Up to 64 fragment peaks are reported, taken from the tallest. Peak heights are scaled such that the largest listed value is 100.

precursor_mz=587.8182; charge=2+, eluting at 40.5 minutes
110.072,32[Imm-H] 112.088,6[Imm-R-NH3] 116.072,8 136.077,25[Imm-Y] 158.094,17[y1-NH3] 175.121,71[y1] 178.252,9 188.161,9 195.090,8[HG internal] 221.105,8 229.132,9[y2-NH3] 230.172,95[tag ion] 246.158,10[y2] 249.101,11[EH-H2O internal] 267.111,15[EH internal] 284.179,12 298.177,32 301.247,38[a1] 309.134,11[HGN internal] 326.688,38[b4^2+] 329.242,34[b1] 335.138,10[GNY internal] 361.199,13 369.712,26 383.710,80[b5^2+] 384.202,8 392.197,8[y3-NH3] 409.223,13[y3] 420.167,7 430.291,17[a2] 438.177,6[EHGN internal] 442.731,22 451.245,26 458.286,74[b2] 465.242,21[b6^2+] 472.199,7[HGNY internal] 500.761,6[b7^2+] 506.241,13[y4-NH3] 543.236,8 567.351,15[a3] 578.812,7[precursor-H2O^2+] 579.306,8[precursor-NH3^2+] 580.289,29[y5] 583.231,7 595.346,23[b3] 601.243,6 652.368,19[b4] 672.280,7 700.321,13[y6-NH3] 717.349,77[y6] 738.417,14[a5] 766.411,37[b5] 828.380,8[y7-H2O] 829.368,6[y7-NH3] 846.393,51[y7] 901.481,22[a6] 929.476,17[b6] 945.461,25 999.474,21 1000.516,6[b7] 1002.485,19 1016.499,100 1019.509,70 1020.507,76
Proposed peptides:
1. [TMT6plex]-VEHGNYAR (prob. 99%)
PTMs: a TMT 6/10/11-plex tag on the N-terminus
Share of listed intensity explained: 66%
Bond coverage: 7 of 7
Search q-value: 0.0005
Taxon: Desulfitobacterium hafniense
Observed mass: 1173.622 Da
Order not shown by the fragments: none

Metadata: The sample was sourced from Desulfitobacterium hafniense DCB-2. Experimental condition: strain: DCB-2; material: cells; extract: OFF-Gel peptide fraction; fraction: 09. Protease used: trypsin. Fragmentation: HCD; instrument: Orbitrap Fusion Lumos.